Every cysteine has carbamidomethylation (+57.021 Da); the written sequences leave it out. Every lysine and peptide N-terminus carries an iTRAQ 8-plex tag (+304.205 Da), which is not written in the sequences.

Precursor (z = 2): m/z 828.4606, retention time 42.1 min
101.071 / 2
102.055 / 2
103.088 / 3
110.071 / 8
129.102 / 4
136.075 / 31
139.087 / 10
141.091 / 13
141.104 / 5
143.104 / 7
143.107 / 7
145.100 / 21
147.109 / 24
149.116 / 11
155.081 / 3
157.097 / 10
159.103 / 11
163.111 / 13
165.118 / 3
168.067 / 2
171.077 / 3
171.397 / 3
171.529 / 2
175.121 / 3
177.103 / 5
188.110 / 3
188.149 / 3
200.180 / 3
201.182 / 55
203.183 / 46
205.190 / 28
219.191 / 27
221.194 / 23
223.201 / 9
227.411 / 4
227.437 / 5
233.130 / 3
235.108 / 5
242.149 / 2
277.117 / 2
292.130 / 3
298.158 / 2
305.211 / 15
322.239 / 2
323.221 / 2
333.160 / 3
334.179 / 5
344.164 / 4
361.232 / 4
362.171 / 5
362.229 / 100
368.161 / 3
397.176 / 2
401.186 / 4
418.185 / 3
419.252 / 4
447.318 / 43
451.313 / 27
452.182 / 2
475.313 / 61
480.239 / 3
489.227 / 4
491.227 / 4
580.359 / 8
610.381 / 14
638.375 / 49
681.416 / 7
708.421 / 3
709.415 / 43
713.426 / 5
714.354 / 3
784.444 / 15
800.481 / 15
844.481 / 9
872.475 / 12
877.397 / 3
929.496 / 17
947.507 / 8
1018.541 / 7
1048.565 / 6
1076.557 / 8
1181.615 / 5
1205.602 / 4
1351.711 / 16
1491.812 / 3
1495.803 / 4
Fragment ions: 451.313 y1 +K, 580.359 y2 +E, 784.444 y4 +GF, 947.507 y5 +Y, 1018.541 y6 +A, 1181.615 y7 +Y, 362.229 b1 +G, 475.313 b2 +I, 638.375 b3 +Y, 709.415 b4 +A, 872.475 b5 +Y, 929.496 b6 +G, 1076.557 b7 +F, 1205.602 b8 +E, 447.318 a2, 610.381 a3, 681.416 a4, 844.481 a5, 1048.565 a7, 235.108 internal-YA, 277.117 internal-FE, 102.055 E immonium, 136.075 Y immonium, 305.211 tag ion
Peptide candidates:
#1 GIYAYGFEK (99%)
Chemical formula: C65[13C]14H118N16[15N]2O20 | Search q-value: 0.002 | Observed mass: 1654.907 Da

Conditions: The sample was taken from Capra hircus. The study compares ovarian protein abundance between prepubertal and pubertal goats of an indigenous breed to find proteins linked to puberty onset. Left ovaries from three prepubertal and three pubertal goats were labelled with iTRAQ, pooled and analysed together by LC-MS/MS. Digested with trypsin. What were the spectra measured on? Q Exactive HF.